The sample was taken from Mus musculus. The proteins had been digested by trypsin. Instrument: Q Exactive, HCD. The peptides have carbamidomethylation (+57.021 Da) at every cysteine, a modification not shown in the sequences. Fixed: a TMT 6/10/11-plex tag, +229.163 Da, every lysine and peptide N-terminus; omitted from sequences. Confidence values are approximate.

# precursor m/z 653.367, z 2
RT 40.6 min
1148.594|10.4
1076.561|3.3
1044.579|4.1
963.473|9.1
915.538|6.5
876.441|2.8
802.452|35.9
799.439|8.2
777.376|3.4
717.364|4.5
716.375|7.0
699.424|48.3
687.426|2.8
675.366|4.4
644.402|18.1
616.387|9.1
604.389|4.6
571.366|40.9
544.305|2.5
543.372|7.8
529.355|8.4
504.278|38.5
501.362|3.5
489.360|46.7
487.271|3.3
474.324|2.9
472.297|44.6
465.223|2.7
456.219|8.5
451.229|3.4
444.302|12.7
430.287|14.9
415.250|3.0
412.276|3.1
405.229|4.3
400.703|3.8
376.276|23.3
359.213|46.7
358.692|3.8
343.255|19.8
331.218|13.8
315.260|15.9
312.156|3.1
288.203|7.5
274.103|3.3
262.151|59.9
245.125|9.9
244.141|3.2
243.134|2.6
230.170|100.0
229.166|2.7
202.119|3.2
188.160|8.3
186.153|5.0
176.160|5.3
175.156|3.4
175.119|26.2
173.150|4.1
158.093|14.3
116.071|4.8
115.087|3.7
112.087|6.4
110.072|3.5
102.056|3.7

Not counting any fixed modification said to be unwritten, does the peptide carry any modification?
No, none.

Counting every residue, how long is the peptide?
Length: 10 residues.

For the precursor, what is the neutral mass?
(m/z − 1.00728) × 2 = 1304.719 Da.

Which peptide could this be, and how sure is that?
LSVSADLESR (0.99)

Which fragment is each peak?
230.170 tag ion | 262.151 y2 | 504.278 y4 | 802.452 b6 | 175.119 y1 | 343.255 b1 | 315.260 a1 | 430.287 b2 | 158.093 y1-NH3 | 245.125 y2-NH3 | 963.473 y9 | 616.387 b4 | 529.355 b3 | 915.538 b7 | 112.087 immonium R-NH3 | 1044.579 b8 | 102.056 immonium E | 501.362 a3 | 777.376 y7 | 274.103 internal SAD | 244.141 y2-H2O | 412.276 b2-H2O | 687.426 b5 | 876.441 y8